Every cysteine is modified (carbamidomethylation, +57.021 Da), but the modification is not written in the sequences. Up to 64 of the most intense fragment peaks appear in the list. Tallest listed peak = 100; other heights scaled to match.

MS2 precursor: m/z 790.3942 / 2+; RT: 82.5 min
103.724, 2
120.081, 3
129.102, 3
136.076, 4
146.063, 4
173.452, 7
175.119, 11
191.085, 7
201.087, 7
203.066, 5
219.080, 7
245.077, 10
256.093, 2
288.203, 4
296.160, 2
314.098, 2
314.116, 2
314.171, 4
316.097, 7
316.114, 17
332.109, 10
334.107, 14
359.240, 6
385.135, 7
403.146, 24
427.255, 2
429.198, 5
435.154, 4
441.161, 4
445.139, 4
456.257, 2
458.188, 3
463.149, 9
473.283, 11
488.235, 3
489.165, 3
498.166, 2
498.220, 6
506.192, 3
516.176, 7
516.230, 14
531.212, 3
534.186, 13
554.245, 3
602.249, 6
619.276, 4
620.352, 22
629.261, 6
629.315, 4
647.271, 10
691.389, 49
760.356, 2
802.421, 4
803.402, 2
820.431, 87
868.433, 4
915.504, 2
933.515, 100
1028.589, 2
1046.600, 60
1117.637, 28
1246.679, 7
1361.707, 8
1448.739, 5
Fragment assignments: imm(F) = 120.081, y1 = 175.119, a2 = 191.085, int(EA) = 201.087, int(SD) = 203.066, b2 = 219.080, int(DE) = 245.077, y2 = 288.203, int(EAL-18) = 296.160, int(SDE-18) = 314.098, int(EAL) = 314.171, b3-18 = 316.097, int(DEA) = 316.114, int(SDE) = 332.109, b3 = 334.107, y3 = 359.240, int(SDEA) = 403.146, int(EALL) = 427.255, int(DEAL) = 429.198, a4 = 435.154, b4-18 = 445.139, y4-17 = 456.257, b4 = 463.149, y4 = 473.283, a5 = 506.192, b5-18 = 516.176, b5 = 534.186, a6 = 619.276, y5 = 620.352, b6-18 = 629.261, b6 = 647.271, y6 = 691.389, b7 = 760.356, y7-18 = 802.421, y7-17 = 803.402, y7 = 820.431, y8-18 = 915.504, y8 = 933.515, y9-18 = 1028.589, y9 = 1046.600, y10 = 1117.637, y11 = 1246.679, y12 = 1361.707, y13 = 1448.739
Top candidate: MSDEALLEAFNALR
ID confidence: 0.99
PTMs: none; Elemental formula: C68H110N18O23S; Explained intensity: 88%; Backbone bonds with an ion: 13 of 13; Neutral mass: 1578.774 Da

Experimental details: Species listed for the study: Sulfurospirillum multivorans and Sulfurospirillum cavolei NBRC 109482. Experimental condition: material: cells; extract: crude extract, short SDS gel cleanup. The protease used was trypsin. The instrument was Orbitrap Fusion, and the fragmentation method was HCD.